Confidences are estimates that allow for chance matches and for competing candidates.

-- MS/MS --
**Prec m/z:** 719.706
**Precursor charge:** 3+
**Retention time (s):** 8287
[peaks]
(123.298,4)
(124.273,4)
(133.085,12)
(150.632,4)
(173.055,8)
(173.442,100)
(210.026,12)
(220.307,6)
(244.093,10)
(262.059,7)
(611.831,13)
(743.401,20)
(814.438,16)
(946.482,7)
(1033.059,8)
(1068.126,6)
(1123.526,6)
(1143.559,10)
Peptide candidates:
- DGAIANAATVLTNMATQEPLR: weak, 60%
Precursor neutral mass: 2156.096 Da
Peaks accounted for: [(173.055, "b2"), (244.093, "b3"), (743.401, "y6"), (814.438, "y7"), (1143.559, "y10-NH3")]

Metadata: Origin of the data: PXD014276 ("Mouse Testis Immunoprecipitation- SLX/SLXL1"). In terms of species, the sample is from Mus musculus. Sample conditions: material: testis lysate; treatment: SLX/SLXL1 antibody immunoprecipitation. Proteolytic enzyme: trypsin. Fragmentation technique: HCD.